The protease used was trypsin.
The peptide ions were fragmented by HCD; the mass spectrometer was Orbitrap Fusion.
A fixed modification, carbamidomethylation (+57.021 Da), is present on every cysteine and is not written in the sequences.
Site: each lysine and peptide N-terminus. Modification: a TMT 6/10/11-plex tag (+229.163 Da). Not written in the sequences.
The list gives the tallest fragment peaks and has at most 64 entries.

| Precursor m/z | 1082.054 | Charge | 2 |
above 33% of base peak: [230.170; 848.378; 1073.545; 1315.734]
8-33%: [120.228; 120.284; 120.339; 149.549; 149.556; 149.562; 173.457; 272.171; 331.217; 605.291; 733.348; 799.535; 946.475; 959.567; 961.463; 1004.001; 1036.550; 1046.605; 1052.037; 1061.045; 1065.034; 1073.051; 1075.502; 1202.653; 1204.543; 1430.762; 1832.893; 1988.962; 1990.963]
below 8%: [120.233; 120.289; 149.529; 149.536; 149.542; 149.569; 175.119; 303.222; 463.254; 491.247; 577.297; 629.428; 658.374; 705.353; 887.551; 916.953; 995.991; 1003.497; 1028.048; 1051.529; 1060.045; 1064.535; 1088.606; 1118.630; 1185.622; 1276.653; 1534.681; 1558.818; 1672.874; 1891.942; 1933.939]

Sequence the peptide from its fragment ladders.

The precursor sits at m/z 1082.054 with charge 2+, so the neutral mass is 2162.093 Da.

y-ion series, C-terminus onward, starting at 19.018 (water plus a proton):
y1 175.119: +156.101 = R
y2 272.171: +97.052 = P
y3 629.428: +357.257 = K(+229.16)
y5 799.535: +170.107 = tentatively A + V, or G + L/I, order unknown
y6 959.567: +160.032 = C(+57.02)
y7 1088.606: +129.039 = E
y8 1202.653: +114.047 = N
y9 1315.734: +113.081 = L/I
y10 1430.762: +115.028 = D
y11 1558.818: +128.056 = Q
y12 1672.874: +114.056 = N
y13 1832.893: +160.019 = C(+57.02)
Subtracting the last y ion from MH+: 330.21 = T with the terminal +229.16

b series, read from the N-terminus, starting from a proton (1.007):
b1 331.217: +330.210 = T with the terminal +229.16
b2 491.247: +160.030 = C(+57.02)
b3 605.291: +114.044 = N
b4 733.348: +128.057 = Q
b5 848.378: +115.030 = D
b6 961.463: +113.085 = L/I
b7 1075.502: +114.039 = N
b8 1204.543: +129.041 = E
b 1534.681: +330.138 = residues not identified by this step
b 1891.942: +357.261 = K(+229.16)
From: last b ion; to: whole peptide (MH+ - H2O); difference: 253.15 = tentatively P + R, order unknown

These singly charged ions give only part of the sequence: TCNQDLNEC[170.107]KPR. Each L may be isoleucine.

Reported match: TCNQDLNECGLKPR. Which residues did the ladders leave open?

- GL: calculated 170.106, observed 170.107
Peptide mass: 2162.098 Da (calculated).

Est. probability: 0.99
Assignments:
175.119 → y1
230.170 → cleaved tag
272.171 → y2
303.222 → a1
331.217 → b1
463.254 → a2
491.247 → b2
577.297 → a3
605.291 → b3
629.428 → y3
658.374 → y9++
705.353 → a4
733.348 → b4
799.535 → y5
848.378 → b5
916.953 → y13++
946.475 → b12++
959.567 → y6
961.463 → b6
1073.051 → p-H2O++
1073.545 → p-NH3++
1075.502 → b7
1088.606 → y7
1185.622 → y8-NH3
1202.653 → y8
1204.543 → b8
1315.734 → y9
1430.762 → y10
1534.681 → b11
1558.818 → y11
1672.874 → y12
1832.893 → y13
1891.942 → b12